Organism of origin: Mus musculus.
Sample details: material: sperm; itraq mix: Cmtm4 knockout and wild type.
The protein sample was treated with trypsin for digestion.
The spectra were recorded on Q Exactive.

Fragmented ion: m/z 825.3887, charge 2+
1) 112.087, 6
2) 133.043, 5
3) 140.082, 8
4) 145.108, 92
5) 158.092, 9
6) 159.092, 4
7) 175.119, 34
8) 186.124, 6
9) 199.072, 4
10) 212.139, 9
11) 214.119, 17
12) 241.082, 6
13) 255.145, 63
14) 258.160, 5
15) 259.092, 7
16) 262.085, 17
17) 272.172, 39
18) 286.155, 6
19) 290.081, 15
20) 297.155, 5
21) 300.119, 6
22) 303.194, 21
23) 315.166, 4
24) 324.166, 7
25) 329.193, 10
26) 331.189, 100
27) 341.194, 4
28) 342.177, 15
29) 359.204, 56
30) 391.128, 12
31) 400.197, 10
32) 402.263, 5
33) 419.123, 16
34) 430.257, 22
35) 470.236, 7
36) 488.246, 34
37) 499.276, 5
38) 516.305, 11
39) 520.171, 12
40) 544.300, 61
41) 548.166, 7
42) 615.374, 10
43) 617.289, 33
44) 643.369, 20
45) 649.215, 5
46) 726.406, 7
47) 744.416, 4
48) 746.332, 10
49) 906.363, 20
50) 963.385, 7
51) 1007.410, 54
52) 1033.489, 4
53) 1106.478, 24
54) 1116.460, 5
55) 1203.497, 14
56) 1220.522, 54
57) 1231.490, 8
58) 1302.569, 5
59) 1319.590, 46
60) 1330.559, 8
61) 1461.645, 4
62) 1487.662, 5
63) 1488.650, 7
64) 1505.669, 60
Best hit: (+144.10)-WVNVTC(+57.02)EEESPR
ID confidence: 0.99
Modified residues: an iTRAQ 4-plex tag on the N-terminus and carbamidomethylation on C6
Formula: C67[13C]3H108N19[15N]O24S
Calculated mass: 1648.7637 Da
Precursor mass error: -0.5 ppm
Intensity explained: 85%
From protein: Kelch-like protein 10 (Klhl10, Q9D5V2)
Location: 318-329
Neutral mass: 1648.763 Da
Order not shown by the fragments: none
Ion assignments:
1) 112.087, 6 (imm. R-NH3)
2) 133.043, 5 (imm. C(cam))
3) 140.082, 8 (?)
4) 145.108, 92 (whole tag)
5) 158.092, 9 (y1-NH3)
6) 159.092, 4 (imm. W)
7) 175.119, 34 (y1)
8) 186.124, 6 (VN-CO internal)
9) 199.072, 4 (?)
10) 212.139, 9 (?)
11) 214.119, 17 (VN internal)
12) 241.082, 6 (EE-H2O internal)
13) 255.145, 63 (y2-NH3)
14) 258.160, 5 (?)
15) 259.092, 7 (EE internal)
16) 262.085, 17 (TC(+57.02) internal)
17) 272.172, 39 (y2)
18) 286.155, 6 (?)
19) 290.081, 15 (C(+57.02)E internal)
20) 297.155, 5 (NVT-H2O internal)
21) 300.119, 6 (?)
22) 303.194, 21 (a1)
23) 315.166, 4 (NVT internal)
24) 324.166, 7 (?)
25) 329.193, 10 (?)
26) 331.189, 100 (b1)
27) 341.194, 4 (y3-H2O)
28) 342.177, 15 (y3-NH3)
29) 359.204, 56 (y3)
30) 391.128, 12 (TC(+57.02)E internal)
31) 400.197, 10 (?)
32) 402.263, 5 (a2)
33) 419.123, 16 (C(+57.02)EE internal)
34) 430.257, 22 (b2)
35) 470.236, 7 (y4-H2O)
36) 488.246, 34 (y4)
37) 499.276, 5 (?)
38) 516.305, 11 (a3)
39) 520.171, 12 (TC(+57.02)EE internal)
40) 544.300, 61 (b3)
41) 548.166, 7 (C(+57.02)EEE internal)
42) 615.374, 10 (a4)
43) 617.289, 33 (y5)
44) 643.369, 20 (b4)
45) 649.215, 5 (?)
46) 726.406, 7 (b5-H2O)
47) 744.416, 4 (b5)
48) 746.332, 10 (y6)
49) 906.363, 20 (y7)
50) 963.385, 7 (?)
51) 1007.410, 54 (y8)
52) 1033.489, 4 (b7)
53) 1106.478, 24 (y9)
54) 1116.460, 5 (?)
55) 1203.497, 14 (y10-NH3)
56) 1220.522, 54 (y10)
57) 1231.490, 8 (?)
58) 1302.569, 5 (y11-NH3)
59) 1319.590, 46 (y11)
60) 1330.559, 8 (?)
61) 1461.645, 4 (?)
62) 1487.662, 5 (?)
63) 1488.650, 7 (?)
64) 1505.669, 60 (?)